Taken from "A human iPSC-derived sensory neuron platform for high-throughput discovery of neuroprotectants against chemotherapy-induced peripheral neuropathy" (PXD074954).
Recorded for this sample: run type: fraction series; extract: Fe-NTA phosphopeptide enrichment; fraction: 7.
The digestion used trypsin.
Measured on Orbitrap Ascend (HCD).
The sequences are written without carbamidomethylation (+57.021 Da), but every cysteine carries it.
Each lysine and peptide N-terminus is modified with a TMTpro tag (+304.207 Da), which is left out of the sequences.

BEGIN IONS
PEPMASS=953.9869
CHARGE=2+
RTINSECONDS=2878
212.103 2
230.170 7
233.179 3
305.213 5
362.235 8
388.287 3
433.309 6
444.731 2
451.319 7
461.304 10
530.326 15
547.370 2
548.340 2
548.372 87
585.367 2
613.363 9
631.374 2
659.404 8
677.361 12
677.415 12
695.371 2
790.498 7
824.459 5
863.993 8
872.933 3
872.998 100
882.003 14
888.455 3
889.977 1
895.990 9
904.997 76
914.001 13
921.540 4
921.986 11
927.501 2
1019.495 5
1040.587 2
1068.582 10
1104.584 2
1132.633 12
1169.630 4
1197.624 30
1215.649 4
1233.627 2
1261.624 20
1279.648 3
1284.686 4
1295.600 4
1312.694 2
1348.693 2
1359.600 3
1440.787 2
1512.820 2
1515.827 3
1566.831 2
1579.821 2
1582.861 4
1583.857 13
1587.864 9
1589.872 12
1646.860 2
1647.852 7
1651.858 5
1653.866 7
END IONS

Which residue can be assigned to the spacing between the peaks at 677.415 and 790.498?
The residue mass of leucine or isoleucine (L/I) is 113.084, which matches the gap of 113.083.

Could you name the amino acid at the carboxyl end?
K, lysine.

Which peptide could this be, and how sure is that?
GVS(ph)M(ox)PNMLEPK (confident)

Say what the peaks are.
internal-PN at 212.103 | intact tag at 305.213 | b1 at 362.235 | a2 at 433.309 | y1 at 451.319 | b2 at 461.304 | b3-H3PO4 at 530.326 | y2 at 548.372 | y3-H2O at 659.404 | b4-H3PO4 at 677.361 | y3 at 677.415 | y4 at 790.498 | b6-H3PO4 at 888.455 | precursor-H3PO4^2 at 904.997 | y5 at 921.540 | precursor-CH4SO^2 at 921.986 | b7-H3PO4 at 1019.495 | y7 at 1132.633 | b9-H3PO4 at 1261.624 | b9-CH4SO at 1295.600 | y9-H3PO4 at 1348.693 | b9 at 1359.600

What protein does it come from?
Actin-binding LIM protein 1 (ABLIM1, O14639), residues 704 to 714.

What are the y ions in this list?
y1, y2, y3, y4, y5 and y7.